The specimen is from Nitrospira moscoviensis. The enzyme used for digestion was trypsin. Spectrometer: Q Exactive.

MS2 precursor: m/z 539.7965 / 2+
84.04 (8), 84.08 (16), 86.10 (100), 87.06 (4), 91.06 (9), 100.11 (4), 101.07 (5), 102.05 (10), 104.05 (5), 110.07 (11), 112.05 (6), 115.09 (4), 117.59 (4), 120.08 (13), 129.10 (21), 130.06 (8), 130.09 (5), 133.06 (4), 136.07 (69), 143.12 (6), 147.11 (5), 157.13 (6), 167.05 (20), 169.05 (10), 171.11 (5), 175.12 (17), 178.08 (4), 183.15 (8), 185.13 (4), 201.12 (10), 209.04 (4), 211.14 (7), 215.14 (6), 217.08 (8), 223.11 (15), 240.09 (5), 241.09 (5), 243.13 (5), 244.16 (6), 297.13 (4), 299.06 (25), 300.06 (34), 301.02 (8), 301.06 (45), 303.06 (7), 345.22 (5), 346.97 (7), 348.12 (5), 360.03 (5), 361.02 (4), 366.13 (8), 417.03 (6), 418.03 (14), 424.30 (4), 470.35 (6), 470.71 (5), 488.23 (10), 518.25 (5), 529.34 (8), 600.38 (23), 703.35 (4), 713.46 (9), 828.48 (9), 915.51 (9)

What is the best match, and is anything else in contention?
  YSDIAALGIR [very strong, 99%]

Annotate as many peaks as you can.
86.10 → immonium L/I
136.07 → immonium Y
600.38 → y6
175.12 → y1
223.11 → a2
915.51 → y9
828.48 → y8
713.46 → y7
366.13 → b3
529.34 → y5
345.22 → y3
348.12 → b3-H2O

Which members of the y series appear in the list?
y1, y3, y5, y6, y7, y8 and y9.

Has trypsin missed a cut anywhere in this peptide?
Zero.

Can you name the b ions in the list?
b3.